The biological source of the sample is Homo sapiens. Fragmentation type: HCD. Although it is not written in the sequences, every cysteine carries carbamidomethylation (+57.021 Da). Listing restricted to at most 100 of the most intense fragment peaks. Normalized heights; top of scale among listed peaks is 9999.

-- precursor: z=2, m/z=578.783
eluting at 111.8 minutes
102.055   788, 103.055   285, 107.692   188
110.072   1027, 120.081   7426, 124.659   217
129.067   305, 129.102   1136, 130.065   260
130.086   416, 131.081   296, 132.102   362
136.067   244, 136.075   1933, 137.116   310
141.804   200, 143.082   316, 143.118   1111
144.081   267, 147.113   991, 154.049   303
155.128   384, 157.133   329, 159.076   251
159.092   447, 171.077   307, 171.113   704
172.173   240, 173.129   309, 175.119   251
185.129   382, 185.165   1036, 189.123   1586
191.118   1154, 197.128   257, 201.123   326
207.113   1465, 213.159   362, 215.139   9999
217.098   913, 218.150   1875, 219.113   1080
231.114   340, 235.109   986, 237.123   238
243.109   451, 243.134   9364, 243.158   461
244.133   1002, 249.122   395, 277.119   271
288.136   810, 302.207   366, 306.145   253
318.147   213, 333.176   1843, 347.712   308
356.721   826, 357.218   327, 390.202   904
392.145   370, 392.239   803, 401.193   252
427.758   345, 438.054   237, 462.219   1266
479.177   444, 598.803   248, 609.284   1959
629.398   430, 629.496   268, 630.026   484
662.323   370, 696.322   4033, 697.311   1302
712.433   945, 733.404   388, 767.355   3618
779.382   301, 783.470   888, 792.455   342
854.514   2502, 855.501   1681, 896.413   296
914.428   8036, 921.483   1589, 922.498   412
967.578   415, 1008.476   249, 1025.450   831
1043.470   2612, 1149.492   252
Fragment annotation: y1 at 147.113 | y2 at 218.150 | y3 at 333.176 | y4 at 462.219 | y5 at 609.284 | y6 at 696.322 | y7 at 767.355 | y8 at 914.428 | y9 at 1043.470 | b2 at 243.134 | b3 at 390.202 | y1-18 at 129.102 | y1-17 at 130.086 | y2-17 at 201.123 | y8-18 at 896.413 | y9-18 at 1025.450 | a2 at 215.139 | internal AS-28 at 131.081 | internal AS at 159.076 | internal FA-28 at 191.118 | internal SF-28 at 207.113 | internal SF-18 at 217.098 | internal FA at 219.113 | internal SF at 235.109 | internal EF-28 at 249.122 | internal EF at 277.119 | internal FAS-18 at 288.136 | internal FAS at 306.145 | internal FED at 392.145 | internal SFED at 479.177 | Imm-E at 102.055 | Imm-F at 120.081
Candidates:
1) IEFASFEDAK, 99%
Modified residues: none
Molecular formula: C53H77N11O18
Calculated monoisotopic mass: 1155.5448 Da
Intensity explained: 67%
Bonds covered: 9 of 9
Protein match: Nucleolin (NCL, P19338)
Organism: Homo sapiens
Observed mass: 1155.551 Da